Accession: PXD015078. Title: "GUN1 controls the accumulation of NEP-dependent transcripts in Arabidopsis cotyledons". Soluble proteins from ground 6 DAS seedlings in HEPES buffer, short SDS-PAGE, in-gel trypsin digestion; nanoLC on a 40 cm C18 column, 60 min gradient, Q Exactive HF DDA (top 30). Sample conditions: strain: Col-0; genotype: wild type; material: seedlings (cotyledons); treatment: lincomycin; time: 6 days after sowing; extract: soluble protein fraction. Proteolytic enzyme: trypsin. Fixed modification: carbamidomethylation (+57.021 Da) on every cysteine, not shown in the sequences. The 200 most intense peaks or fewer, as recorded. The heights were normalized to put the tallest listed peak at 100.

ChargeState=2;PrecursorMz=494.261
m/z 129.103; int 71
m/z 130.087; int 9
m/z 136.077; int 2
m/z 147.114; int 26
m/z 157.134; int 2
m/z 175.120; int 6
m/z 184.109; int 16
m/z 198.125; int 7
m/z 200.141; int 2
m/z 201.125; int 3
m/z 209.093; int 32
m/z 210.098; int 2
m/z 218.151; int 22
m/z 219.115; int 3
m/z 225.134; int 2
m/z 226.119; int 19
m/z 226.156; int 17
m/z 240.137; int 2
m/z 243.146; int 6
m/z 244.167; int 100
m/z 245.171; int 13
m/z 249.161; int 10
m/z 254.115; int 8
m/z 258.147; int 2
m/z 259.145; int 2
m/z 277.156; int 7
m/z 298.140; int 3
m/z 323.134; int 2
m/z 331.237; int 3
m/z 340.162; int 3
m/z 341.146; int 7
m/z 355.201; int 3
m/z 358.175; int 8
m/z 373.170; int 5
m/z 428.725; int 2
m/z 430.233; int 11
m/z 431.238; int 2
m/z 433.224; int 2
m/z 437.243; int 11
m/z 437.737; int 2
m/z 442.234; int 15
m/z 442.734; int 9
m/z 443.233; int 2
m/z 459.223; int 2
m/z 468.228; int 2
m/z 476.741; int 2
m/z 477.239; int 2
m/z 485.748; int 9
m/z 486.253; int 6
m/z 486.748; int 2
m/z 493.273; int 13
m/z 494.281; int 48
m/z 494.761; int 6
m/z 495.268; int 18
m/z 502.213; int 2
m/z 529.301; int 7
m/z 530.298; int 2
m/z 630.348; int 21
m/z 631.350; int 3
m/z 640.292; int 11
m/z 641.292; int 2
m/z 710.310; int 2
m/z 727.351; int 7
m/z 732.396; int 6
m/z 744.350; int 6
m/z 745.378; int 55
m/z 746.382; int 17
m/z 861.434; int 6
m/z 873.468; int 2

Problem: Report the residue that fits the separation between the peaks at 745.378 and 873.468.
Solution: For a gap of 128.090, the match is lysine (K), with residue mass 128.095.

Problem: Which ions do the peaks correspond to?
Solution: 129.103 = y1-H2O | 130.087 = y1-NH3 | 147.114 = y1 | 201.125 = int(TV) | 225.134 = b2-H2O | 226.119 = b2-NH3 | 226.156 = y2-H2O | 240.137 = int(TVG-H2O) | 243.146 = b2 | 244.167 = y2 | 245.171 = y2 iso1 | 258.147 = int(TVG) | 340.162 = b3-H2O | 341.146 = b3-NH3 | 355.201 = y3-H2O | 358.175 = b3 | 428.725 = y8-NH3^2 | 430.233 = y4 | 431.238 = y4 iso1 | 437.243 = y8^2 | 459.223 = b4 | 485.748 = p-NH3^2 | 486.253 = p-NH3^2 iso1 | 529.301 = y5 | 630.348 = y6 | 631.350 = y6 iso1 | 744.350 = b7 | 745.378 = y7 | 746.382 = y7 iso1 | 873.468 = y8

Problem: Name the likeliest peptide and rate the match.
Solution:
* NKDTVGEPK, 99%

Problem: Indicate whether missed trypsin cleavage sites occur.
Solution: The number of missed sites is 1: after K2.